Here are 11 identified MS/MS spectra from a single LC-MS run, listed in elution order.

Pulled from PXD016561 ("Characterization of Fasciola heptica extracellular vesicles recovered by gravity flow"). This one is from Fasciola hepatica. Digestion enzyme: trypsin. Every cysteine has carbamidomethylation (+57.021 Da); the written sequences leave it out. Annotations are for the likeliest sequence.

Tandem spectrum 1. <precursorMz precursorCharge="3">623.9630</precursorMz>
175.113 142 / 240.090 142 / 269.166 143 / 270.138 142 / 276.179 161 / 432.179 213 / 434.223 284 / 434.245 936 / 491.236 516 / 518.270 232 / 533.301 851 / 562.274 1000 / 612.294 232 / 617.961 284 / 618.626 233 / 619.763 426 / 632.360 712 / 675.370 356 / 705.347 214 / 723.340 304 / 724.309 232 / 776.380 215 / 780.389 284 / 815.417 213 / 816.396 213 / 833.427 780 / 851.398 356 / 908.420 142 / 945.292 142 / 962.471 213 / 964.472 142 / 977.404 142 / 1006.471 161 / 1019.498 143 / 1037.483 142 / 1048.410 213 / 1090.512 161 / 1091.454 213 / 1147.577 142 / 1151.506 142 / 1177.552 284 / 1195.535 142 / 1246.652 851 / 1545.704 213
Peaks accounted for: 491.236 y4; 562.274 y5 +A; 675.370 y6 +L; 833.427 y8 +GT; 962.471 y9 +E; 1019.498 y10 +G; 1090.512 y11 +A; 723.340 b7; 851.398 b9 +GA; 908.420 b10 +G; 1195.535 b13 +EGT; 815.417 y8-H2O; 816.396 y8-NH3; 617.961 parent-H2O^3
Proposed peptides: {"HDALTGQGAGEGTLAMANR": "90%"}
Mods: none; Matched intensity: 36%; Bond coverage: 8 of 18; Neutral mass: 1868.867 Da

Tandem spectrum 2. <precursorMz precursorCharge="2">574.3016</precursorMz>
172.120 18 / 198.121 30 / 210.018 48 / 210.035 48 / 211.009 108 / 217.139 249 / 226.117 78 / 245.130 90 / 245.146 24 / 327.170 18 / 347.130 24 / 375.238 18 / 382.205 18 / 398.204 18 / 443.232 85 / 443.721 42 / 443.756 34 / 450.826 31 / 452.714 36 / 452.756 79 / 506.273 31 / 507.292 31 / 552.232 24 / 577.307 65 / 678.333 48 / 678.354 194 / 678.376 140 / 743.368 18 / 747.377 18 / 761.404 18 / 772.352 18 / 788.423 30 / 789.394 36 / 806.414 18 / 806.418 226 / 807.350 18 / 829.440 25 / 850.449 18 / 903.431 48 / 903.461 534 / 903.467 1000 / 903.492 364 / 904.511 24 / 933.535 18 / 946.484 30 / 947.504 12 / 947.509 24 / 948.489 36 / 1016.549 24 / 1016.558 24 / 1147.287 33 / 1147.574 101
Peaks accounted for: 375.238 y3 +VTR; 506.273 y4 +M; 577.307 y5 +A; 678.354 y6 +T; 806.418 y7 +Q; 903.467 y8 +P; 1016.558 y9 +I; 245.130 b2 +MI; 788.423 y7-H2O; 789.394 y7-NH3; 443.232 y8-H2O^2; 443.721 y8-NH3^2; 217.139 a2; 198.121 int PQ-CO; 226.117 int PQ; 398.204 int PQTA
Proposed peptides: {"MIPQTAMVTR": "99%"}
Mods: none; Matched intensity: 51%; Bond coverage: 7 of 9; Neutral mass: 1146.589 Da

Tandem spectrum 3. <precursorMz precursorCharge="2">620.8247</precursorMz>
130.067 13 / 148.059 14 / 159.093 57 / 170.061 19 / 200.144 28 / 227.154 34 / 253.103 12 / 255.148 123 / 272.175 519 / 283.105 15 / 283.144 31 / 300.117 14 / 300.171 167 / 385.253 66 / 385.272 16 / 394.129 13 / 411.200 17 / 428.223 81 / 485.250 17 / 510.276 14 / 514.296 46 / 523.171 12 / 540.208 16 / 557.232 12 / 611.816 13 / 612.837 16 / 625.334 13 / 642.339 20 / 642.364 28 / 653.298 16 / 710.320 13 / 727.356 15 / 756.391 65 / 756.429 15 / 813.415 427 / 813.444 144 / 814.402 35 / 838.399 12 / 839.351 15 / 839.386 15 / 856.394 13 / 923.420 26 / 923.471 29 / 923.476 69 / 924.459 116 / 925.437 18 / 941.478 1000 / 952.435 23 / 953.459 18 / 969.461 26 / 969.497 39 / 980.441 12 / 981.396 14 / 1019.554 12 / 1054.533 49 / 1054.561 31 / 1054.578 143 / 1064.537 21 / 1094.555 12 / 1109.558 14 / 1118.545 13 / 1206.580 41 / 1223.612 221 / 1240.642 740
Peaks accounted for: 272.175 y2 +PR; 385.253 y3 +I; 514.296 y4 +E; 727.356 b6; 856.394 b7 +E; 969.461 b8 +I; 485.250 b8^2; 255.148 y2-NH3; 710.320 b6-NH3; 838.399 b7-H2O; 952.435 b8-NH3; 941.478 a8; 611.816 parent-H2O^2; 1240.642 parent
Proposed peptides: {"DFRNPPEIPR": "85%"}
Mods: none; Matched intensity: 53%; Bond coverage: 3 of 9; Neutral mass: 1239.635 Da

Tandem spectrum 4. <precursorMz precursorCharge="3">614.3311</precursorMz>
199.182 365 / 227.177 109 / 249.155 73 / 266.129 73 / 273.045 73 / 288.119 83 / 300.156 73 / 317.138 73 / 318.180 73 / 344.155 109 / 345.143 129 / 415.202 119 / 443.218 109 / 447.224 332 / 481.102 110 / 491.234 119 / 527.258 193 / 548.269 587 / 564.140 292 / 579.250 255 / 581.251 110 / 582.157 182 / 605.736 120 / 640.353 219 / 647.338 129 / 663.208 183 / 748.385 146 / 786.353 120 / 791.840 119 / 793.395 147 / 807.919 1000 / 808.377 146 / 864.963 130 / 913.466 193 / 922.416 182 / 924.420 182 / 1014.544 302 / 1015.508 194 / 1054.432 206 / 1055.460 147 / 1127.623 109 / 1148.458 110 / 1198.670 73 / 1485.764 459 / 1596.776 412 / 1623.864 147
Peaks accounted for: 527.258 y4; 640.353 y5 +L; 1014.544 y9; 1127.623 y10 +I; 1198.670 y11 +A; 1485.764 y14 +ATD; 807.919 y15^2 +E; 227.177 b2 +II; 1596.776 y15-H2O; 199.182 a2; 288.119 int ATD; 300.156 int DAI
Proposed peptides: {"IIEATDAITTTALSHQR": "90%"}
Mods: none; Matched intensity: 39%; Bond coverage: 7 of 16; Neutral mass: 1839.971 Da

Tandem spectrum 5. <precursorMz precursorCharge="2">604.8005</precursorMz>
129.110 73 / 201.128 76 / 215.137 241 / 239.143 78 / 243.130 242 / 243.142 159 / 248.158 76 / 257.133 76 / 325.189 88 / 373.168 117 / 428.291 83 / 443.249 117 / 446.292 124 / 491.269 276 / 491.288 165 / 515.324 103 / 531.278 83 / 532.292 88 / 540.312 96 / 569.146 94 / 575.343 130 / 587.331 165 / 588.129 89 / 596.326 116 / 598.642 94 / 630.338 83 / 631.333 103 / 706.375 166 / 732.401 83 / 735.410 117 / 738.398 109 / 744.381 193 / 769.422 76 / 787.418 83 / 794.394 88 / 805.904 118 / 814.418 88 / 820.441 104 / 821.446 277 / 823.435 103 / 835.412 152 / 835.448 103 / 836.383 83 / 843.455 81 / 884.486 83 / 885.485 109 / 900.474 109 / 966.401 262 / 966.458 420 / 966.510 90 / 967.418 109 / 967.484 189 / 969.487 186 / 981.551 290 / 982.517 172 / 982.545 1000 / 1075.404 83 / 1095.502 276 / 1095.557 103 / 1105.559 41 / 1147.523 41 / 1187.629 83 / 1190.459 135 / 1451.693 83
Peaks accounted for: 248.158 y2 +TK; 446.292 y4 +VV; 575.343 y5 +E; 706.375 y6 +M; 835.412 y7 +E; 966.458 y8 +M; 1095.502 y9 +E; 243.130 b2 +IE; 428.291 y4-H2O; 215.137 a2
Proposed peptides: {"IEMEMEVVTK": "99%"}
Mods: none; Matched intensity: 21%; Bond coverage: 7 of 9; Neutral mass: 1207.586 Da

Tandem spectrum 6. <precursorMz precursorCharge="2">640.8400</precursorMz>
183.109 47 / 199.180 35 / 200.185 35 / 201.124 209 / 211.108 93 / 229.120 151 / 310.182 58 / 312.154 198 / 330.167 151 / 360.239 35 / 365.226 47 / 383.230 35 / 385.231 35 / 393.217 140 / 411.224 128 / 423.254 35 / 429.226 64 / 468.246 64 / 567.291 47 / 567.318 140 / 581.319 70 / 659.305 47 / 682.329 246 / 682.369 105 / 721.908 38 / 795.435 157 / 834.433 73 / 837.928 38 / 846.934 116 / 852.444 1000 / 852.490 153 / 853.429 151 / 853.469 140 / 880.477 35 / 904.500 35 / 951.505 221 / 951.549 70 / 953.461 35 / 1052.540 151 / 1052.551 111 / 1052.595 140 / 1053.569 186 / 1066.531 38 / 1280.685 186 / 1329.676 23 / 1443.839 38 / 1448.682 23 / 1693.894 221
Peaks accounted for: 310.182 y2 +YK; 423.254 y3 +L; 567.318 y5 +GS; 682.329 y6 +D; 795.435 y7 +I; 852.444 y8 +G; 951.505 y9 +V; 1052.551 y10 +T; 229.120 b2 +EV; 330.167 b3 +T; 429.226 b4 +V; 834.433 y8-H2O; 211.108 b2-H2O; 312.154 b3-H2O; 411.224 b4-H2O; 468.246 b5-H2O; 581.319 b6-H2O; 201.124 a2
Proposed peptides: {"EVTVGIDGSLYK": "99%"}
Mods: none; Matched intensity: 57%; Bond coverage: 8 of 11; Neutral mass: 1279.665 Da

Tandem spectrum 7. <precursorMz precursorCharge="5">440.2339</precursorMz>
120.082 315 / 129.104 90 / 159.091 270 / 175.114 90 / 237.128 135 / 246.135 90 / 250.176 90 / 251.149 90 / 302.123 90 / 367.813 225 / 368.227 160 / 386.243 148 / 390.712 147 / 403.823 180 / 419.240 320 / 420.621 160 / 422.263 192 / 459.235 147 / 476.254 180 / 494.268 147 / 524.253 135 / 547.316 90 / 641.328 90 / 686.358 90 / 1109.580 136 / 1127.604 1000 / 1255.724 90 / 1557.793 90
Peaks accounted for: 390.712 y6^2; 459.235 y7^2 +H; 1127.604 y9 +PL; 1255.724 y10 +K; 419.240 y10^3; 494.268 b5; 641.328 b6 +F; 1109.580 y9-H2O; 476.254 b5-H2O; 251.149 int HI; 120.082 imm(F); 159.091 imm(W)
Proposed peptides: {"VHIGSFWDKPLHFTSNRR": "90%"}
Mods: none; Matched intensity: 59%; Bond coverage: 6 of 17; Neutral mass: 2196.133 Da

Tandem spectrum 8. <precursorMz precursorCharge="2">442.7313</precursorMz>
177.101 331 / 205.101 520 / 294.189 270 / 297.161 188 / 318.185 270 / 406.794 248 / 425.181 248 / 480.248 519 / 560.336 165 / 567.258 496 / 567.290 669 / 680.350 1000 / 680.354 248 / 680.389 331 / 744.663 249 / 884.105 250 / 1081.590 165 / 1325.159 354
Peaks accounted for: 480.248 y4; 680.354 y6 +LS; 205.101 b2 +GF; 318.185 b3 +L; 177.101 a2
Proposed peptides: {"GFLSGEFK": "90%"}
Mods: none; Matched intensity: 29%; Bond coverage: 3 of 7; Neutral mass: 883.448 Da

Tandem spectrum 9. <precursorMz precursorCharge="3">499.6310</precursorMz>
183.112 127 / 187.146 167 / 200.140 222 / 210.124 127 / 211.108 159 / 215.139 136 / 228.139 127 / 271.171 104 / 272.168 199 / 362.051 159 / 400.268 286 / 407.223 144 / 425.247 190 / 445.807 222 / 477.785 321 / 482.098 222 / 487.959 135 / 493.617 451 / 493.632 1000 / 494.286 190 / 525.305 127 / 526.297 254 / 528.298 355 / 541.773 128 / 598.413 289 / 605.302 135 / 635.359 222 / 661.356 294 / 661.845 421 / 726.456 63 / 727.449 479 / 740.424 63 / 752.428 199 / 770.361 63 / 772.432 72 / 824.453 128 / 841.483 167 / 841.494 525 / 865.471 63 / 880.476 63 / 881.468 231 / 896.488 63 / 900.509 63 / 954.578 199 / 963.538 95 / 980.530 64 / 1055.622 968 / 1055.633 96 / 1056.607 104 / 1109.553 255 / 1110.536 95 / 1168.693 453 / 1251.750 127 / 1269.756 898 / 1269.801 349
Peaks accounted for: 272.168 y2 +PR; 400.268 y3 +K; 598.413 y5 +VV; 727.449 y6 +E; 841.494 y7 +N; 954.578 y8 +L; 477.785 y8^2; 1055.622 y9 +T; 1168.693 y10 +L; 1269.756 y11 +T; 824.453 y7-NH3; 1251.750 y11-H2O; 210.124 b2-H2O; 211.108 b2-NH3; 425.247 b4-NH3; 525.305 b5-H2O; 526.297 b5-NH3; 752.428 b7-H2O; 881.468 b8-H2O; 980.530 b9-H2O; 200.140 a2; 493.632 parent-H2O^3; 187.146 int TL-CO; 215.139 int TL
Proposed peptides: {"QVTLTLNEVVKPR": "99%"}
Mods: none; Matched intensity: 60%; Bond coverage: 9 of 12; Neutral mass: 1495.871 Da

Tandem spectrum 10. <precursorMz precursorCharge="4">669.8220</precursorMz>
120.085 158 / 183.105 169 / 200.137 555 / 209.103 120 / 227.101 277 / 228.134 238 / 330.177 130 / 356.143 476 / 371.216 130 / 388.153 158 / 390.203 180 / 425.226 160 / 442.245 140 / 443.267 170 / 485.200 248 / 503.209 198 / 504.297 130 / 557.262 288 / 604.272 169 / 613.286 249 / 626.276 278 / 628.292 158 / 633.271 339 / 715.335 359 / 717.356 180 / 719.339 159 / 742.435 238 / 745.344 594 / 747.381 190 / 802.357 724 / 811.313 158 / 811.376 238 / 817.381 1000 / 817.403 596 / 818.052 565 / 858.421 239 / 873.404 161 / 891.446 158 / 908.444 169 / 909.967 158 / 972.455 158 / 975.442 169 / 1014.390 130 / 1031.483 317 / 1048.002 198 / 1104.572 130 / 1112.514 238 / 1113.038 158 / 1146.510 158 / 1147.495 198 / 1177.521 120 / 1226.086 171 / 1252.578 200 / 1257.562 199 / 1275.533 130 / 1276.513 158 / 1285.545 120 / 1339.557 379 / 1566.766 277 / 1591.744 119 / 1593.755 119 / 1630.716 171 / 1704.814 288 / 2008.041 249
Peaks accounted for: 442.245 y4; 557.262 y5 +D; 715.335 y7 +SA; 802.357 y8 +S; 873.404 y9 +A; 1031.483 y11 +GT; 1146.510 y12 +D; 1275.533 y13 +E; 1591.744 y16 +STK; 1704.814 y17 +L; 228.134 b2 +NL; 972.455 b8; 200.137 a2; 356.143 int PEE; 390.203 int FEI; 503.209 int PEEF; 745.344 int PEEFEI
Proposed peptides: {"NLPEEFEILSTKEDGTASSADAHSK": "90%"}
Mods: none; Matched intensity: 33%; Bond coverage: 11 of 24; Neutral mass: 2675.259 Da

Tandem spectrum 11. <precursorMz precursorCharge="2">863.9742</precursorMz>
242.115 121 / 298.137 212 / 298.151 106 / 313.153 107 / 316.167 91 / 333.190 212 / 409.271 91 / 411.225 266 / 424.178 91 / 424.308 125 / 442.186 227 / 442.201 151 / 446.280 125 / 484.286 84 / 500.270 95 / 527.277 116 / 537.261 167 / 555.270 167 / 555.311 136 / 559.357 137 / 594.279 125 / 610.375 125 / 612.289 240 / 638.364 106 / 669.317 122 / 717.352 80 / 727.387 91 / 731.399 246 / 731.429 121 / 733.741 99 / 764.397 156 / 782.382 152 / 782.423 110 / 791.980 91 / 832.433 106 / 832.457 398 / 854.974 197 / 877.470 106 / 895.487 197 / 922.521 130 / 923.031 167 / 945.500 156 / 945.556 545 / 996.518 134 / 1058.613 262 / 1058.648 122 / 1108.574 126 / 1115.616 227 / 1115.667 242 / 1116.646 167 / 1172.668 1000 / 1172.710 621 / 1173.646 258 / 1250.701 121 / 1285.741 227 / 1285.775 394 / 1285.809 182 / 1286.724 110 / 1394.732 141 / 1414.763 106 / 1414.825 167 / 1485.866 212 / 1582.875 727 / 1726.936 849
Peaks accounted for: 333.190 y2 +WK; 446.280 y3 +L; 559.357 y4 +L; 731.399 y6 +GD; 832.457 y7 +T; 945.556 y8 +L; 1058.613 y9 +L; 1115.667 y10 +G; 1172.668 y11 +G; 1285.741 y12 +L; 1414.763 y13 +E; 1582.875 y15 +PA; 242.115 b3 +GSP; 313.153 b4 +A; 442.186 b5 +E; 555.270 b6 +L; 612.289 b7 +G; 669.317 b8 +G; 895.487 b10 +LL; 996.518 b11 +T; 1394.732 b15; 316.167 y2-NH3; 424.178 b5-H2O; 537.261 b6-H2O; 594.279 b7-H2O; 764.397 b9-H2O; 877.470 b10-H2O; 527.277 a6; 854.974 parent-H2O^2; 1726.936 parent; 298.137 int PAE; 411.225 int PAEL
Proposed peptides: {"GSPAELGGLLTGDLLWK": "99%"}
Mods: none; Matched intensity: 62%; Bond coverage: 13 of 16; Neutral mass: 1725.934 Da